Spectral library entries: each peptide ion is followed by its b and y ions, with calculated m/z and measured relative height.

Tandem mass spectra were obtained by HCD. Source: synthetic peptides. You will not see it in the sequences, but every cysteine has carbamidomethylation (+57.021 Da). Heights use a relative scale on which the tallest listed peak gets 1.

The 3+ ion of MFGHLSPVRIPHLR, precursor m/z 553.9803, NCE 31
mz[691.412]=1.000 (y12(2+))
mz[594.372]=0.629 (y10(2+))
mz[537.830]=0.430 (y9(2+))
mz[764.947]=0.401 (y13(2+))
mz[662.902]=0.175 (y11(2+))
mz[175.119]=0.128 (y1)
mz[494.314]=0.083 (y8(2+))
mz[279.116]=0.068 (b2)
mz[522.315]=0.062 (y4)
mz[425.262]=0.062 (y3)
mz[473.197]=0.055 (b4)
mz[586.281]=0.031 (b5)
mz[288.203]=0.030 (y2)
mz[569.813]=0.024 (b10(2+))
mz[635.399]=0.021 (y5)
mz[336.138]=0.020 (b3)
mz[686.869]=0.015 (b12(2+))
mz[261.661]=0.012 (y4(2+))
mz[213.135]=0.009 (y3(2+))
mz[743.411]=0.008 (b13(2+))
mz[673.313]=0.007 (b6)

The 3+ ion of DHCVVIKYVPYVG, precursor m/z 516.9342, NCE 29
mz[557.789]=1.000 (b9(2+))
mz[687.847]=0.778 (b11(2+))
mz[175.108]=0.665 (y2)
mz[724.345]=0.496 (b6)
mz[606.316]=0.454 (b10(2+))
mz[253.093]=0.398 (b2)
mz[611.261]=0.382 (b5)
mz[508.255]=0.283 (b8(2+))
mz[512.192]=0.256 (b4)
mz[413.124]=0.211 (b3)
mz[1114.571]=0.125 (b9)
mz[1015.503]=0.055 (b8)
mz[852.440]=0.049 (b7)
mz[435.224]=0.044 (y4)
mz[426.723]=0.021 (b7(2+))

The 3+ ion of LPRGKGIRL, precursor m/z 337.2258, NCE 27
mz[448.793]=1.000 (y8(2+))
mz[458.309]=0.048 (y4)
mz[643.425]=0.033 (y6)
mz[400.267]=0.032 (y7(2+))
mz[439.788]=0.025 (b8(2+))
mz[288.203]=0.008 (y2)
mz[401.287]=0.007 (y3)
mz[609.383]=0.006 (b6)
mz[132.102]=0.006 (y1)
mz[586.404]=0.004 (y5)
mz[552.362]=0.004 (b5)

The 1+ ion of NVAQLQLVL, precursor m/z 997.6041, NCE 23
mz[866.509]=1.000 (b8)
mz[767.441]=0.826 (b7)
mz[654.357]=0.312 (b6)
mz[526.298]=0.262 (b5)
mz[413.214]=0.124 (b4)
mz[472.313]=0.066 (y4)
mz[585.397]=0.051 (y5)
mz[713.456]=0.046 (y6)
mz[784.493]=0.042 (y7)
mz[214.119]=0.035 (b2)
mz[285.156]=0.023 (b3)
mz[344.254]=0.005 (y3)
mz[883.561]=0.003 (y8)
mz[231.170]=0.002 (y2)

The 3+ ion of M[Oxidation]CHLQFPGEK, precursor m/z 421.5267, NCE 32
mz[430.230]=1.000 (y4)
mz[147.113]=0.332 (y1)
mz[333.177]=0.323 (y3)
mz[215.618]=0.233 (y4(2+))
mz[445.132]=0.152 (b3)
mz[686.275]=0.152 (b5)
mz[577.298]=0.144 (y5)
mz[494.212]=0.139 (b8(2+))
mz[558.216]=0.094 (b4)
mz[276.155]=0.063 (y2)
mz[343.641]=0.056 (b5(2+))
mz[818.441]=0.045 (y7)
mz[705.357]=0.031 (y6)
mz[478.253]=0.024 (y8(2+))
mz[308.073]=0.021 (b2)
mz[833.343]=0.019 (b6)

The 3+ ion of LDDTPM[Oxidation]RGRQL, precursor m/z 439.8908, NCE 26
mz[602.791]=1.000 (y10(2+))
mz[545.277]=0.548 (y9(2+))
mz[487.764]=0.263 (y8(2+))
mz[229.118]=0.100 (b2)
mz[437.240]=0.079 (y7(2+))
mz[593.785]=0.074 (b10(2+))
mz[344.145]=0.015 (b3)
mz[473.283]=0.006 (y4)
mz[445.193]=0.004 (b4)
mz[388.713]=0.004 (y6(2+))
mz[315.196]=0.003 (y5(2+))

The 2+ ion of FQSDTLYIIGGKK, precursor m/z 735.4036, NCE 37
mz[389.251]=1.000 (y4)
mz[502.335]=0.830 (y5)
mz[1194.673]=0.741 (y11)
mz[276.134]=0.665 (b2)
mz[147.113]=0.560 (y1)
mz[778.482]=0.560 (y7)
mz[615.419]=0.521 (y6)
mz[891.566]=0.261 (y8)
mz[992.614]=0.250 (y9)
mz[332.229]=0.199 (y3)
mz[275.208]=0.165 (y2)
mz[1107.641]=0.140 (y10)

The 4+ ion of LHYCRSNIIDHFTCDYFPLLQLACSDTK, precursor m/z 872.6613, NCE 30
mz[1121.994]=1.000 (b17(2+))
mz[681.287]=0.826 (y6)
mz[1048.459]=0.682 (b16(2+))
mz[794.371]=0.662 (y7)
mz[922.430]=0.588 (y8)
mz[966.928]=0.564 (b15(2+))
mz[1035.514]=0.529 (y9)
mz[1245.651]=0.426 (y11)
mz[623.329]=0.390 (y11(2+))
mz[644.954]=0.340 (b15(3+))
mz[610.250]=0.329 (y5)
mz[1227.062]=0.271 (b19(2+))
mz[1108.511]=0.264 (y18(2+))
mz[248.160]=0.210 (y2)
mz[699.309]=0.185 (b16(3+))
mz[147.113]=0.142 (y1)
mz[748.331]=0.134 (b17(3+))
mz[739.343]=0.131 (y18(3+))
mz[1283.604]=0.131 (b20(2+))
mz[1157.588]=0.127 (b9)
mz[251.150]=0.122 (b2)
mz[450.219]=0.114 (y4)
mz[780.682]=0.109 (b18(3+))
mz[1148.598]=0.095 (y10)
mz[363.187]=0.075 (y3)
mz[461.719]=0.053 (y8(2+))

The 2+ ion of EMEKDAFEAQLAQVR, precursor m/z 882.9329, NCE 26
mz[1247.638]=1.000 (y11)
mz[914.505]=0.828 (y8)
mz[1061.574]=0.792 (y9)
mz[785.463]=0.745 (y7)
mz[688.370]=0.688 (y12(2+))
mz[1132.611]=0.627 (y10)
mz[752.891]=0.441 (y13(2+))
mz[714.426]=0.419 (y6)
mz[473.283]=0.403 (y4)
mz[633.255]=0.402 (b5)
mz[704.292]=0.402 (b6)
mz[586.367]=0.284 (y5)
mz[402.246]=0.273 (y3)
mz[175.119]=0.250 (y1)
mz[851.360]=0.216 (b7)
mz[980.403]=0.200 (b8)
mz[390.133]=0.184 (b3)
mz[818.412]=0.167 (y14(2+))
mz[274.187]=0.149 (y2)
mz[1051.440]=0.126 (b9)
mz[1375.733]=0.120 (y12)
mz[261.090]=0.108 (b2)
mz[1292.583]=0.094 (b11)
mz[1179.499]=0.084 (b10)
mz[518.228]=0.077 (b4)
mz[1491.678]=0.069 (b13)
mz[1590.747]=0.064 (b14)
mz[1504.775]=0.060 (y13)
mz[646.795]=0.020 (b11(2+))

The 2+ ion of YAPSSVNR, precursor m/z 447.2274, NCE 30
mz[330.177]=1.000 (y6(2+))
mz[659.347]=0.572 (y6)
mz[562.294]=0.335 (y5)
mz[475.262]=0.176 (y4)
mz[235.108]=0.089 (b2)
mz[730.384]=0.039 (y7)
mz[365.696]=0.036 (y7(2+))
mz[175.119]=0.029 (y1)
mz[388.230]=0.019 (y3)
mz[289.162]=0.009 (y2)

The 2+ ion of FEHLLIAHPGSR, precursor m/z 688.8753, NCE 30
mz[850.489]=1.000 (y8)
mz[737.405]=0.787 (y7)
mz[414.177]=0.780 (b3)
mz[550.820]=0.670 (y10(2+))
mz[624.321]=0.615 (y6)
mz[640.345]=0.507 (b5)
mz[963.573]=0.501 (y9)
mz[527.261]=0.387 (b4)
mz[416.225]=0.339 (y4)
mz[553.284]=0.334 (y5)
mz[175.119]=0.287 (y1)
mz[753.429]=0.231 (b6)
mz[961.525]=0.085 (b8)